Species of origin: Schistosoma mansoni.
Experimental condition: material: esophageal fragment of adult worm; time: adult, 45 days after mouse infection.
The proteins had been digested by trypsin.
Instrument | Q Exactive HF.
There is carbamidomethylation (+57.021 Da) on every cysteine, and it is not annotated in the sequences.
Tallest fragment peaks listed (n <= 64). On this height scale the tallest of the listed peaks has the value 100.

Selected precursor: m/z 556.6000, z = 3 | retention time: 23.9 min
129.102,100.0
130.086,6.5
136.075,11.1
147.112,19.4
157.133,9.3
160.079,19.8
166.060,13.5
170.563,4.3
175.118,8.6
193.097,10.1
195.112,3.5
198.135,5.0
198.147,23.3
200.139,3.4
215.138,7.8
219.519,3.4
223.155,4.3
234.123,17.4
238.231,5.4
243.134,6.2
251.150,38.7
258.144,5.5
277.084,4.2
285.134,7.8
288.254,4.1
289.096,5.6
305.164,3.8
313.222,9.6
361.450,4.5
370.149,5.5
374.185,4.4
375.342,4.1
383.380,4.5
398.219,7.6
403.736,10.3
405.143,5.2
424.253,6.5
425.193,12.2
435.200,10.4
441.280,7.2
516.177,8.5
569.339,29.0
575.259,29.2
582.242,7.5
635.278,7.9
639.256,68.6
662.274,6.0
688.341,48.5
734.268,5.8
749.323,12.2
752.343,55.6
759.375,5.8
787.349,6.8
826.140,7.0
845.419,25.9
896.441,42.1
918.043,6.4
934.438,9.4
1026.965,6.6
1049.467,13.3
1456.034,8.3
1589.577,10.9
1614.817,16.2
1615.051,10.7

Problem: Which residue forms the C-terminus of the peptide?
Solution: Lysine [K].

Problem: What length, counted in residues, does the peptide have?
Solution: Peptide length = 14 residues.

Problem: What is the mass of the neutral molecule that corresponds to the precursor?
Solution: M = (m/z − 1.00728) × 3 = 1666.778 Da.

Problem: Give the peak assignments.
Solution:
147.112  y1 +K
435.200  y3 +CQ
639.256  y5 +GM[Oxidation]
752.343  y6 +L
200.139  b2 +KA
313.222  b3 +I
441.280  b4 +Q
569.339  b5 +Q
845.419  b7 +M[Oxidation]E
129.102  y1-18
130.086  y1-17
258.144  y2-17
575.259  y5-64
688.341  y6-64
759.375  y7-64
424.253  b4-17
405.143  int(QM[Oxidation]E)

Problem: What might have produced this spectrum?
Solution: KAIQQM[Oxidation]EALGM[Oxidation]CQK
Match probability: 0.99

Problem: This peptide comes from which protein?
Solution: Small ribosomal subunit protein eS19 (G4VR71), residues 101 to 114 (other genes whose proteins hold it: 2).

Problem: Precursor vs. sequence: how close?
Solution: Calculated m/z 556.6020 implies an error of -3.5 ppm.

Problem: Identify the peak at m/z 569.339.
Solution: The identity of the m/z 569.339 peak is b5: the first 5 residues (KAIQQ), charge 1+.